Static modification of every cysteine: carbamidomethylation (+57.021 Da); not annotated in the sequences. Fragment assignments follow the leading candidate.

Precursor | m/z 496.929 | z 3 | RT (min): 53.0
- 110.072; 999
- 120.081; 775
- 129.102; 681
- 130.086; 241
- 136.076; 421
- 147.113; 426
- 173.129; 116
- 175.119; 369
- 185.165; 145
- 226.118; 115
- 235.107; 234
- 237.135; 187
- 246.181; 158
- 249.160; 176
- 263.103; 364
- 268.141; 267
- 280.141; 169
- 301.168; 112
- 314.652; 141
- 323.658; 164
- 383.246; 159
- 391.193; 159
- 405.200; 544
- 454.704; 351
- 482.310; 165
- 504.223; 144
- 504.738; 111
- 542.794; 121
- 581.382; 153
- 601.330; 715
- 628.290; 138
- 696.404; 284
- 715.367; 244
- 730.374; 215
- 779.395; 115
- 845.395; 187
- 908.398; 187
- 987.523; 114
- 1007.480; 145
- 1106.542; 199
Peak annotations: 147.113 y1; 246.181 y2; 482.310 y4; 581.382 y5; 696.404 y6; 987.523 y9; 542.794 y10²⁺; 268.141 b2; 405.200 b3; 280.141 b5²⁺; 323.658 b6²⁺; 908.398 b8; 454.704 b8²⁺; 1007.480 b9; 1106.542 b10; 129.102 y1-H2O; 130.086 y1-NH3; 628.290 b6-H2O; 314.652 b6-H2O²⁺; 235.107 internal-SF; 237.135 internal-VH; 263.103 internal-FD; 110.072 imm. H; 120.081 imm. F
Match: [Glu->pyro-Glu]-ERHPGSFDVVHVK
Confidence: 0.65

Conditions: The specimen is from Homo sapiens. The study examines how H3.3K27M oncohistones drive CREB5/ID1 expression to sustain stem-like states in diffuse intrinsic pontine glioma (DIPG) cells, and how CREB5 works with the chromatin remodeler BRG1. This dataset is an anti-Flag immunoprecipitation mass spectrometry experiment in DIPG cells, comparing a Flag-tagged bait with an empty vector control. The protease here was trypsin. Precursors were fragmented using HCD; instrument: Q Exactive HF.